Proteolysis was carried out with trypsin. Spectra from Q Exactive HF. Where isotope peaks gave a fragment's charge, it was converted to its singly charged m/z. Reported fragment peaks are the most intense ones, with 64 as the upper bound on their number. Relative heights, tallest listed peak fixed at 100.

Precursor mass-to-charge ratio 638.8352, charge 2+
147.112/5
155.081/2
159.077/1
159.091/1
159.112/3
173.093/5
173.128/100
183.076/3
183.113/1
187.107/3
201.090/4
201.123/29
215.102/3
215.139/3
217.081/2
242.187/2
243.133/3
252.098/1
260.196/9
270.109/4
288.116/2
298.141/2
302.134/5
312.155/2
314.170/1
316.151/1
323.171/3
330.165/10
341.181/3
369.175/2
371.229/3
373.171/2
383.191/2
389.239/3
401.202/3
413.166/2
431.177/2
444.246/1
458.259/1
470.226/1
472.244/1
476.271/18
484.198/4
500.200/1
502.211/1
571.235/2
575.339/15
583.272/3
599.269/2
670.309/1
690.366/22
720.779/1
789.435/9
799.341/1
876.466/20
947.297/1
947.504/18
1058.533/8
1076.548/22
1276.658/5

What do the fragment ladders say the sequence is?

The precursor at m/z 638.8352 with charge 2+ has a neutral mass of 1275.656 Da.

Starting from water plus a proton (19.018), the y series reads from the C-terminus:
y1 147.112: +128.094 = K
y2 260.196: +113.084 = L/I
y3 389.239: +129.043 = E
y4 476.271: +87.032 = S
y5 575.339: +99.068 = V
y6 690.366: +115.027 = D
y7 789.435: +99.069 = V
y8 876.466: +87.031 = S
y9 947.504: +71.038 = A
y10 1076.548: +129.044 = E
MH+ exceeds the last y ion by 200.12, corresponding to a gap, perhaps L/I + S, or T + V

Beginning at a proton (1.007), read the b ions from the N-terminus:
b2 201.123: +200.116 = a gap, perhaps L/I + S, or T + V
b3 330.165: +129.042 = E
b4 401.202: +71.037 = A

These singly charged ions give only part of the sequence: [gap 200.116]EASVDVSELK. L stands for leucine or isoleucine, which have the same mass.

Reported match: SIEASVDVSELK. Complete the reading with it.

200.116 Da is SI, whose residues add up to 200.116.
The whole peptide comes to 1275.656 Da, against 1275.656 measured.

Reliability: very high, 99%
Peak assignments: 147.112 is y1 | 159.077 is int(AS) | 159.112 is int(SV-CO) | 173.128 is a2 | 183.113 is b2-H2O | 187.107 is int(SV) | 201.123 is b2 | 215.102 is int(VD) | 215.139 is int(IE-CO) | 217.081 is int(SE) | 242.187 is y2-H2O | 243.133 is int(IE) | 260.196 is y2 | 298.141 is int(VSE-H2O) | 302.134 is int(SVD) | 312.155 is b3-H2O | 314.170 is int(IEA) | 316.151 is int(VSE) | 330.165 is b3 | 371.229 is y3-H2O | 373.171 is int(ASVD) | 383.191 is b4-H2O | 389.239 is y3 | 401.202 is b4 | 431.177 is int(DVSE) | 458.259 is y4-H2O | 470.226 is b5-H2O | 476.271 is y4 | 575.339 is y5 | 690.366 is y6 | 789.435 is y7 | 876.466 is y8 | 947.504 is y9 | 1058.533 is y10-H2O | 1076.548 is y10 | 1276.658 is precursor